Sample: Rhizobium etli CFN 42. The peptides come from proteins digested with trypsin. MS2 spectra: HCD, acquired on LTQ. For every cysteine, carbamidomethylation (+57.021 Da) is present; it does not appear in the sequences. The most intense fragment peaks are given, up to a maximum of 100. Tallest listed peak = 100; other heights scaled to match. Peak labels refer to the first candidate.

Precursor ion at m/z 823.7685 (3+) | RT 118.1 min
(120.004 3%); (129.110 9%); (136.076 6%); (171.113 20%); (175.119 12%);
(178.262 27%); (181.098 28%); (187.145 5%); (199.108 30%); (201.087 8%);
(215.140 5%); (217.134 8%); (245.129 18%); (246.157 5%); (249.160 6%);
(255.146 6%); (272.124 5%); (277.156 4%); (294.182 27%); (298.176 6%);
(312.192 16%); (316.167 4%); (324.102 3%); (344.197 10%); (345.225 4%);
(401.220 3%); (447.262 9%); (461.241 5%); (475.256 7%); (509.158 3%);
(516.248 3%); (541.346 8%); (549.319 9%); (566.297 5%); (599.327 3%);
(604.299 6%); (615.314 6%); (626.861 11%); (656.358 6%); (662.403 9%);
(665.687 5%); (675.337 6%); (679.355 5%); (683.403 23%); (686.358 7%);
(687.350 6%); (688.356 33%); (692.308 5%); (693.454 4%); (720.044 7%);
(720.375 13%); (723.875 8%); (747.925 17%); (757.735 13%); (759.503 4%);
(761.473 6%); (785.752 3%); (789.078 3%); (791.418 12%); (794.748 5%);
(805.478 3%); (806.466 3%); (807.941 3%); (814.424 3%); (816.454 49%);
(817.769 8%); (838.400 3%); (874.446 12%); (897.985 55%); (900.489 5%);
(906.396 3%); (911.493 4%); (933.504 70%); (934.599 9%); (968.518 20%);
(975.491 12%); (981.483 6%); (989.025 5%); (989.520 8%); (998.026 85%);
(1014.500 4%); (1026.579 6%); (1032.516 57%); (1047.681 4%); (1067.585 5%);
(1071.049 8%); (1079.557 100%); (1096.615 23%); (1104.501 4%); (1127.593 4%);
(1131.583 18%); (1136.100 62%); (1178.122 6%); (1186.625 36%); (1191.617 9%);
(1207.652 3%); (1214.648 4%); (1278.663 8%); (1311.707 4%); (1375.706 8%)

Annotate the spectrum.
175.119 [y1] | 599.327 [y6] | 686.358 [y7] | 900.489 [y9] | 1096.615 [y11] | 626.861 [y12^2] | 683.403 [y13^2] | 747.925 [y14^2] | 816.454 [y15^2] | 897.985 [y16^2] | 933.504 [y17^2] | 998.026 [y18^2] | 1079.557 [y19^2] | 720.044 [y19^3] | 1136.100 [y20^2] | 757.735 [y20^3] | 1186.625 [y21^2] | 791.418 [y21^3] | 199.108 [b2] | 312.192 [b3] | 475.256 [b4] | 604.299 [b5] | 675.337 [b6] | 838.400 [b7] | 1104.501 [b9] | 687.350 [b11^2] | 255.146 [y2-17] | 807.941 [y15-17^2] | 989.025 [y18-18^2] | 989.520 [y18-17^2] | 1071.049 [y19-17^2] | 1127.593 [y20-17^2] | 181.098 [b2-18] | 294.182 [b3-18] | 171.113 [a2] | 447.262 [a4] | 817.769 [prec-18^3] | 187.145 [TL-28 internal] | 201.087 [EA internal] | 215.140 [TL internal] | 249.160 [LY-28 internal] | 277.156 [LY internal] | 298.176 [PVT internal] | 136.076 [imm(Y)] | 720.375 [y19^3 isotope]

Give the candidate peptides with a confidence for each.
PTLYEAYHEIRPVTISAANAPR - near certain